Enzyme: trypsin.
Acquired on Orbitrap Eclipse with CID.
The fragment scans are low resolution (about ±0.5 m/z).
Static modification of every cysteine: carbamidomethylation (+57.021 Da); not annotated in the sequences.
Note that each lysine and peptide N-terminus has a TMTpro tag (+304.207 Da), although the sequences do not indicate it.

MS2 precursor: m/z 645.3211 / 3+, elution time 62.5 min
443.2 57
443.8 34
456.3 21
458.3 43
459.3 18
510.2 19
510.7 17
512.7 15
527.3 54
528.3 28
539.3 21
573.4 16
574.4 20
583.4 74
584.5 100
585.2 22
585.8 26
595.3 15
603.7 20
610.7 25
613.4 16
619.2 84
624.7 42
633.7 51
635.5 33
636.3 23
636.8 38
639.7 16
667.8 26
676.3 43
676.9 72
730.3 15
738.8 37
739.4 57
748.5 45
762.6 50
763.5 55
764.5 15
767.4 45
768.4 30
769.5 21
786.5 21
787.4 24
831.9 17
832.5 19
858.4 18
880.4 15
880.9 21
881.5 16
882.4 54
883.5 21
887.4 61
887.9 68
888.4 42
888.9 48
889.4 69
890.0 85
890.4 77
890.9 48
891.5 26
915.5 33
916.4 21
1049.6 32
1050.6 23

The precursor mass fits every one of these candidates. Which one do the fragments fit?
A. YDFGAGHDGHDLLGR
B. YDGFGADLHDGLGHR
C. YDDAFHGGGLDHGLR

Answer: A
b and y ion matches: 16 for A, 8 for B and 11 for C.

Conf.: 99%
Assignments: 458.3 is y(4), 573.4 is y(5), 767.4 is y(7), 882.4 is y(8), 510.2 is y(9)++, 539.3 is y(10)++, 574.4 is y(11)++, 676.3 is y(13)++, 583.4 is b(2), 730.3 is b(3), 787.4 is b(4), 858.4 is b(5), 915.5 is b(6), 584.5 is b(8)++, 738.8 is b(11)++, 880.9 is b(14)++, 786.5 is b(12)-H2O++, 639.7 is parent-H2O+++, 459.3 is y(4) iso1, 883.5 is y(8) iso1, 916.4 is b(6) iso1